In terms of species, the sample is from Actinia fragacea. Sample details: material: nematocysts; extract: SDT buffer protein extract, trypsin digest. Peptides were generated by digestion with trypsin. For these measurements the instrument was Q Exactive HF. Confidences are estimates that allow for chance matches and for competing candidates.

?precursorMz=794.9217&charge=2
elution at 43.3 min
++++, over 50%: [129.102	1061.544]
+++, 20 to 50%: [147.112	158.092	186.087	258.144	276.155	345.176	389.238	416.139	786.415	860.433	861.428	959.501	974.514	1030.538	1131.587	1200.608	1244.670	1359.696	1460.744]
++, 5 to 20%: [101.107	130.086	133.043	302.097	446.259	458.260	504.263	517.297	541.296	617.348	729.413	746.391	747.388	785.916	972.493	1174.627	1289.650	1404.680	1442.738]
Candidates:
#1 KTDLTAVNELDLEK 0.99
Precursor mass error: -4.2 ppm; Neutral mass: 1587.829 Da; Stretches of unproven order: none
Peak annotations:
- 147.112: y1 +K
- 276.155: y2 +E
- 389.238: y3 +L
- 504.263: y4 +D
- 617.348: y5 +L
- 746.391: y6 +E
- 860.433: y7 +N
- 959.501: y8 +V
- 1030.538: y9 +A
- 1131.587: y10 +T
- 1244.670: y11 +L
- 1359.696: y12 +D
- 1460.744: y13 +T
- 345.176: b3 +KTD
- 458.260: b4 +L
- 729.413: b7 +TAV
- 972.493: b9 +NE
- 1200.608: b11 +LD
- 1442.738: b13 +LE
- 129.102: y1-H2O
- 130.086: y1-NH3
- 258.144: y2-H2O
- 541.296: b5-H2O
- 101.107: a1
- 785.916: precursor-H2O 2+
- 786.415: precursor-NH3 2+